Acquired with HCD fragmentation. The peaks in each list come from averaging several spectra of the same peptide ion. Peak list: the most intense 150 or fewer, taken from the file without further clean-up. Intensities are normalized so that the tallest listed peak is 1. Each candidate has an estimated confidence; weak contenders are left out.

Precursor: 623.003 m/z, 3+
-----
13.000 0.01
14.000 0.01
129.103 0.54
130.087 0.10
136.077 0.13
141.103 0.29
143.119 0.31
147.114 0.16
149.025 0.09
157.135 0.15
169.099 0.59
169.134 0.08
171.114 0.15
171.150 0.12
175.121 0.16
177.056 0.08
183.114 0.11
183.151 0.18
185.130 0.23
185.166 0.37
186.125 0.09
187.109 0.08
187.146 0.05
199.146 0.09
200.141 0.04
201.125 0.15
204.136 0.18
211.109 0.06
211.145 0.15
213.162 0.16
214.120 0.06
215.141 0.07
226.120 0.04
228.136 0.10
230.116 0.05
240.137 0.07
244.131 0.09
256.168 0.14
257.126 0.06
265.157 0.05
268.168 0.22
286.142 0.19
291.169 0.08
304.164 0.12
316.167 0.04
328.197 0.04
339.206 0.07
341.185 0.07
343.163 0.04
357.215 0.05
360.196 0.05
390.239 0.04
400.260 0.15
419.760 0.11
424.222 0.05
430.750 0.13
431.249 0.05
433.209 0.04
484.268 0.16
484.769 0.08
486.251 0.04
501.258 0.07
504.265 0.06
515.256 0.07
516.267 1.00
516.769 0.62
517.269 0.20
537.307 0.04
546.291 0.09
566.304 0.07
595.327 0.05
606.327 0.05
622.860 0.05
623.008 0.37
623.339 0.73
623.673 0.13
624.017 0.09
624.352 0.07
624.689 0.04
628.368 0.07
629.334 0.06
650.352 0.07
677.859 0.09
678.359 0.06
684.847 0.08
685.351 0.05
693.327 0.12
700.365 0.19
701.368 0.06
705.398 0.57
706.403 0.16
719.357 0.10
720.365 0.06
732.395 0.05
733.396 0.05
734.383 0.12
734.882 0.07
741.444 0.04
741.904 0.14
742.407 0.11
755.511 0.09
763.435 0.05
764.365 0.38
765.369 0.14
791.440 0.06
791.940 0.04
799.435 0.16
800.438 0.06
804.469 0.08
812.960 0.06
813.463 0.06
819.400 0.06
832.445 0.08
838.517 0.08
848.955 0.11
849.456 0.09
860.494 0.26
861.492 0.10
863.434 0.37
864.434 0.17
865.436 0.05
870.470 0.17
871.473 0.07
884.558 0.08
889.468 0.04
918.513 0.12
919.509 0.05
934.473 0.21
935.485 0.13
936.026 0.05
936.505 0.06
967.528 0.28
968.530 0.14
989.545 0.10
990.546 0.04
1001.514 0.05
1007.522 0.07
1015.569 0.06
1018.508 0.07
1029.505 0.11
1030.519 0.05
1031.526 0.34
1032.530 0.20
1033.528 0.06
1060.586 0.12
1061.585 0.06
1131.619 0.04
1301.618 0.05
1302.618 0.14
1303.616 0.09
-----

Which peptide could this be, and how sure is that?
GLDVKDLEHPIEVPVGK, carrying a sodium ion in place of a proton (+21.982 Da) at an undetermined site (prob. 99%)

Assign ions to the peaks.
147.114: y1
204.136: y2
400.260: y4
650.352: y6
763.435: y7
860.494: y8
430.750: y8^2+
677.859: y12^2+
741.904: y13^2+
791.440: y14^2+
848.955: y15^2+
566.304: y15^3+
171.114: b2
286.142: b3
870.470: b8
1007.522: b9
504.265: b9^2+
684.847: b12^2+
734.383: b13^2+
832.445: b15^2+
129.103: y1-H2O
130.087: y1-NH3
186.125: y2-H2O
187.109: y2-NH3
143.119: a2
623.008: precursor^3+
431.249: y8^2+ 13C
623.339: precursor^3+ 13C
623.673: precursor^3+ 13C2
624.017: precursor^3+ 13C3
678.359: y12^2+ 13C
685.351: b12^2+ 13C
734.882: b13^2+ 13C
742.407: y13^2+ 13C
791.940: y14^2+ 13C
849.456: y15^2+ 13C
861.492: y8 13C
871.473: b8 13C